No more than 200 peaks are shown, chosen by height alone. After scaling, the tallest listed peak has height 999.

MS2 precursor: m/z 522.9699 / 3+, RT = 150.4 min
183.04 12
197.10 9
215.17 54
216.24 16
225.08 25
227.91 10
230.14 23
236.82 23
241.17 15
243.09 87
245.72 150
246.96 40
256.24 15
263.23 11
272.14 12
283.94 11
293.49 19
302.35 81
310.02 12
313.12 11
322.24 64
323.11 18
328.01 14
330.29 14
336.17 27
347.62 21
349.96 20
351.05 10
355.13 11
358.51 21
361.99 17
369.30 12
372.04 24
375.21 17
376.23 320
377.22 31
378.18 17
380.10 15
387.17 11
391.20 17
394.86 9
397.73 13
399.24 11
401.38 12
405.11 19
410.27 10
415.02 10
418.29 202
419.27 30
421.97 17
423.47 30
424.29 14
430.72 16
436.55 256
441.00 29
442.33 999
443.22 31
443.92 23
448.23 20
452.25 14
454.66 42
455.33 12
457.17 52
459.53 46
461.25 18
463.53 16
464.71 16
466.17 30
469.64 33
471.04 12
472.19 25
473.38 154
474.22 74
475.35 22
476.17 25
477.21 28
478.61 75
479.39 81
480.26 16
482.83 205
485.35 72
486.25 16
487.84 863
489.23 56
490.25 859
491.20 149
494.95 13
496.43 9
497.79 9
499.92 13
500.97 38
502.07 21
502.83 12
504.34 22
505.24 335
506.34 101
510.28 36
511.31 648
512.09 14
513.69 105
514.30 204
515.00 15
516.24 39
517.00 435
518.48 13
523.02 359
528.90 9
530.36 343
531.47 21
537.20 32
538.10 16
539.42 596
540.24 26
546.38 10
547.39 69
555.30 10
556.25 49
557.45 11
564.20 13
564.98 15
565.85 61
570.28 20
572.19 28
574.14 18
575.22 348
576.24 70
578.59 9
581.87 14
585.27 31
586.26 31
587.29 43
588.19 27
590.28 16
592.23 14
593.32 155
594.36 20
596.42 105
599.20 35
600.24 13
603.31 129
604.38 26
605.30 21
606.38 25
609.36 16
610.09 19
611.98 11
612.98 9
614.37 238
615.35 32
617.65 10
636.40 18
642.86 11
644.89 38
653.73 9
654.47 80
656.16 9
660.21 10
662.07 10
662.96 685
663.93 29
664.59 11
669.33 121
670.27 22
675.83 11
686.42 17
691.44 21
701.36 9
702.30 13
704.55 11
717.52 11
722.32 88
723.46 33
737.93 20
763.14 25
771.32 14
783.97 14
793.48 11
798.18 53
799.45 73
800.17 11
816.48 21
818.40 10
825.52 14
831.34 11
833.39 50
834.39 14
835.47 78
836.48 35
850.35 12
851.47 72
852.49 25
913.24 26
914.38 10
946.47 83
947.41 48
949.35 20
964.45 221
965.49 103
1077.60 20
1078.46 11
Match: ELPPGVEELLNK(tmt)
Confidence: 99%
Modified residues: a TMT 6/10/11-plex tag on K12
Calculated mass: 1565.8868 Da
Protein match: Major vault protein (MVP, Q14764)
Neutral mass: 1565.888 Da
Order not shown by the fragments: E1-L2, G5-V6
Identified fragments:
y(1)+: 376.23
y(2)+: 490.25
y(2)++: 245.72
y(3)+: 603.31
y(3)++: 302.35
y(6)++: 487.84
y(8)++: 565.85
y(9)++: 614.37
y(10)++: 662.96
b(2)+: 243.09
b(6)+: 593.32
b(7)+: 722.32
b(8)+: 851.47
b(9)+: 964.45
b(9)++: 482.83
b(10)++: 539.42
b(11)++: 596.42
b(2)-H2O+: 225.08
b(5)-H2O+: 476.17
b(8)-H2O+: 833.39
b(9)-H2O+: 946.47
b(10)-H2O++: 530.36
prec-H2O+++: 517.00
y(1)+ 13C: 377.22
y(2)+ 13C: 491.20
b(6)+ 13C: 594.36
y(3)+ 13C: 604.38
b(7)+ 13C: 723.46
b(8)-H2O+ 13C: 834.39
b(8)+ 13C: 852.49
b(9)-H2O+ 13C: 947.41
b(9)+ 13C: 965.49

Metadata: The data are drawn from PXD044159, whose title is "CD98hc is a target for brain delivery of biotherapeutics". The sample comes from Homo sapiens. Peptides were generated by digestion with trypsin. Data were collected with CID fragmentation on Orbitrap Fusion. Fragment m/z values are accurate only to about 0.5.